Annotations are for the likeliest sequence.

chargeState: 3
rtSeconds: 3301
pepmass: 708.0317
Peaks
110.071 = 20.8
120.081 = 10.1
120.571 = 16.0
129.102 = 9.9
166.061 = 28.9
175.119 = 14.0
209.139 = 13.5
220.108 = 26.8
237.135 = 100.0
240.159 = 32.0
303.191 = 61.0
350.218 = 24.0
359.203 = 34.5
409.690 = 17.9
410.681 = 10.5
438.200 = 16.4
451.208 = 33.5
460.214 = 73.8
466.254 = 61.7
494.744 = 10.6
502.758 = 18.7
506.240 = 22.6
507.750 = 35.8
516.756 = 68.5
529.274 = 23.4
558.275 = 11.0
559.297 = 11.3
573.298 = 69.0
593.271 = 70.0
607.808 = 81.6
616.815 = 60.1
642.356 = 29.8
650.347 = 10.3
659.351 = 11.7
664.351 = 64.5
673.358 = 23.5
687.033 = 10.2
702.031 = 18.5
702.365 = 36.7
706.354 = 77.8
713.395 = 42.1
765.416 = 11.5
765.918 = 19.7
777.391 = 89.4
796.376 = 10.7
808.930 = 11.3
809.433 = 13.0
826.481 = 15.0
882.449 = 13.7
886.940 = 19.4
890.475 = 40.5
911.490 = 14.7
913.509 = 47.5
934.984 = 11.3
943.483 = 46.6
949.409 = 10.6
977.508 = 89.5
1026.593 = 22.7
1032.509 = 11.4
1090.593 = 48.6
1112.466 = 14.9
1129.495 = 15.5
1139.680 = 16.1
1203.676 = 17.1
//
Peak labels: 175.12 -> y1+ +R, 359.20 -> y3+ +PS, 506.24 -> y4+ +M(+15.99), 593.27 -> y5+ +S, 706.35 -> y6+ +L, 777.39 -> y7+ +A, 890.48 -> y8+ +L, 977.51 -> y9+ +S, 1090.59 -> y10+ +L, 1203.68 -> y11+ +L, 886.94 -> y16++, 943.48 -> y17++ +I, 237.14 -> b2+ +VH, 350.22 -> b3+ +I, 409.69 -> b7++, 460.21 -> b8++ +T, 1032.51 -> b9+ +L, 516.76 -> b9++, 573.30 -> b10++ +L, 616.82 -> b11++ +S, 673.36 -> b12++ +L, 765.42 -> b14++ +AL, 808.93 -> b15++ +S, 882.45 -> b16++ +M(+15.99), 529.27 -> y5-CH4SO+, 642.36 -> y6-CH4SO+, 713.40 -> y7-CH4SO+, 826.48 -> y8-CH4SO+, 913.51 -> y9-CH4SO+, 1026.59 -> y10-CH4SO+, 1139.68 -> y11-CH4SO+, 911.49 -> y17-CH4SO++, 451.21 -> b8-H2O++, 507.75 -> b9-H2O++, 607.81 -> b11-H2O++, 664.35 -> b12-H2O++, 209.14 -> a2+, 702.03 -> precursor-H2O+++, 702.37 -> precursor-NH3+++, 110.07 -> imm(H), 765.92 -> b14++ iso1, 809.43 -> b15++ iso1
Sequences that fit:
1. VHINGC(+57.02)HTLLSLALSM(+15.99)PSR - very high
Modified residues: carbamidomethylation on C6 and oxidation on M16
Calculated monoisotopic mass: 2121.0823 Da
Precursor mass error: -4.3 ppm
Matched intensity: 79%
Bond coverage: 13 of 18
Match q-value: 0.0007
Protein's organism: Caenorhabditis elegans
Precursor neutral mass: 2121.073 Da

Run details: The sample is from Caenorhabditis elegans. Experimental condition: treatment: BS3 cross-linking; dose: 0.5 mM BS3; extract: in-gel trypsin digest of cross-linked bands. Peptides were produced with trypsin as the protease. The data come from Orbitrap Ascend.